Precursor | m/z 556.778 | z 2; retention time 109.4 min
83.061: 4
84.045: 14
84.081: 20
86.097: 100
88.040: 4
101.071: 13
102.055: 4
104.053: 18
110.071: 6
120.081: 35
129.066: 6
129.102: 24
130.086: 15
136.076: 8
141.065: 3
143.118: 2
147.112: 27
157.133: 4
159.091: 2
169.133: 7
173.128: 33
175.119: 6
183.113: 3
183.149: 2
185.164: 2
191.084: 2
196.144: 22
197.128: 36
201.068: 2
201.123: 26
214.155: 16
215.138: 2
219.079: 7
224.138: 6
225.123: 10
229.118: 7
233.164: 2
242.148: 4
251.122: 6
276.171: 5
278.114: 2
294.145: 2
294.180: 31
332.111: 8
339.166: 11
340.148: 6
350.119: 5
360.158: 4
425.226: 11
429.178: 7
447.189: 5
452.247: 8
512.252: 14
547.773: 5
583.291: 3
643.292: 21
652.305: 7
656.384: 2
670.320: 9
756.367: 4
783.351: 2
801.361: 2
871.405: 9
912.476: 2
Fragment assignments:
mz,ion
147.112,y1 +K
294.180,y2 +F
512.252,y4 +SM
643.292,y5 +M
756.367,y6 +I
871.405,y7 +D
242.148,b2 +QL
129.102,y1-H2O
130.086,y1-NH3
276.171,y2-H2O
224.138,b2-H2O
225.123,b2-NH3
339.166,b3-H2O
340.148,b3-NH3
452.247,b4-H2O
583.291,b5-H2O
670.320,b6-H2O
801.361,b7-H2O
101.071,a1
214.155,a2
547.773,p-H2O 2+
191.084,internal-MS-CO
201.068,internal-MS-H2O
201.123,internal-LD-CO
219.079,internal-MS
229.118,internal-LD
332.111,internal-MSM-H2O
350.119,internal-MSM
360.158,internal-DIM
447.189,internal-DIMS
84.045,Q-NH3 immonium
84.081,K-NH3 immonium
86.097,L/I immonium
88.040,D immonium
104.053,M immonium
120.081,F immonium
Assignment: QLDIMSMFK [50%]; else QLDLMSMFK [50%]
Mass alone cannot separate the I and L versions.

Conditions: Conditions of this sample: organism: human gut metagenome; material: feces. Proteins were proteolysed with trypsin. The instrument was Q Exactive HF.